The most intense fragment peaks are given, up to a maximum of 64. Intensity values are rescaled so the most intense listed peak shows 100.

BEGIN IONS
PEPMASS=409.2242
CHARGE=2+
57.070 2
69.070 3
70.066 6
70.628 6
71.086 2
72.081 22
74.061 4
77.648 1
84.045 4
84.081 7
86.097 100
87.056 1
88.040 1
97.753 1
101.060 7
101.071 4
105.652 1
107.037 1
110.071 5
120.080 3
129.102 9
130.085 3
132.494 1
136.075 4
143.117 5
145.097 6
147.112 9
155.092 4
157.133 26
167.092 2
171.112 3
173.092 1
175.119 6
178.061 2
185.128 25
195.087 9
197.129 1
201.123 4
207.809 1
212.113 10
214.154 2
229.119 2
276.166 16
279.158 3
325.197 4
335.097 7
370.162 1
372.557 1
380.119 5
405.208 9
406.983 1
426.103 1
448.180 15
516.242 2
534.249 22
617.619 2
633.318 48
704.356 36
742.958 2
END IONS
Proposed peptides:
- IAVEETR [probable]
PTMs: none | Theoretical neutral mass: 816.4341 Da | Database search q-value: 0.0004 | Observed mass: 816.434 Da
Fragment matches:
72.081: V immonium
74.061: T immonium
84.045: E-H2O immonium
86.097: L/I immonium
143.117: int AV-CO
157.133: a2
171.112: int AV
175.119: y1
185.128: b2
201.123: int VE-CO
229.119: int VE
276.166: y2
405.208: y3
516.242: y4-H2O
534.249: y4
633.318: y5
704.356: y6

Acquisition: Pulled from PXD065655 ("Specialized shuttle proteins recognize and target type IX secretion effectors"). The sample was sourced from Flavobacterium johnsoniae. Sample details: strain: CJ1827 (streptomycin-resistant derivative of ATCC 17061); material: cell lysate; medium: Casitone Yeast Extract (CYE); extract: anti-GFP co-immunoprecipitation after DSSO cross-linking. Proteins were digested with trypsin. MS instrument: Q Exactive Plus. Charge deconvolution was applied to those fragments whose charge was readable.